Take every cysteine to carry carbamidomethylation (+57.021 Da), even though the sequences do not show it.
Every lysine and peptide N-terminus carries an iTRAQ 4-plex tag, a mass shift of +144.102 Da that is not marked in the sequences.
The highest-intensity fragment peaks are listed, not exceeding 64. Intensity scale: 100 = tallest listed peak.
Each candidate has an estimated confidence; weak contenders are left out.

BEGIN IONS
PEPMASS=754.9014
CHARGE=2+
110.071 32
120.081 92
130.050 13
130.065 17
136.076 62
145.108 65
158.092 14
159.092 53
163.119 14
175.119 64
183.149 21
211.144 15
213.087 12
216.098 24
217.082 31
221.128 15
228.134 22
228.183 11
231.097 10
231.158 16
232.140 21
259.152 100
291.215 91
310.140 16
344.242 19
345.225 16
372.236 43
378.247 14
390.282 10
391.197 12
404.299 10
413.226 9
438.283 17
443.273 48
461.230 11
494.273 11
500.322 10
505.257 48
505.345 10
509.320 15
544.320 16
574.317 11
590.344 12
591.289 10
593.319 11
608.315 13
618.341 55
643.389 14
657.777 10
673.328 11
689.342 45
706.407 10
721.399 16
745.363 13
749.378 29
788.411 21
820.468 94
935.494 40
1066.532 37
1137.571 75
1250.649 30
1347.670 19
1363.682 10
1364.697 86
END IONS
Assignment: NIAMDVLNYVGR
Reliability: firm, 99%
PTMs: only the fixed ones | Calculated monoisotopic mass: 1507.7939 Da | Precursor mass error: -3.7 ppm | Share of listed intensity explained: 49% | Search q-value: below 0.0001 | Protein: Afadin- and alpha-actinin-binding protein (Ssx2ip, Q8VC66) | Position in protein: 223-234 | Organism: Mus musculus | Observed mass: 1507.788 Da | Stretches of unproven order: Y9-V10
Marked peaks:
ion	m/z
b1+	259.152
y7+	820.468
y10+	1137.571
cleaved tag	145.108
y1+	175.119
imm(Y)	136.076
b3+	443.273
b5+	689.342
b2+	372.236
y8+	935.494
y9+	1066.532
y11+	1250.649
internal LN	228.134
y2+	232.140
b6+	788.411
a2+	344.242
y6+	721.399
a1+	231.158
y1-NH3+	158.092
y5+	608.315
internal LNY	391.197
b4+	574.317
y4+	494.273
y5-NH3+	591.289

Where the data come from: Sample organism: Mus musculus. Sample conditions: material: sperm; itraq mix: Cmtm4 knockout and wild type. Enzymatic digestion was performed using trypsin. Instrument: Q Exactive.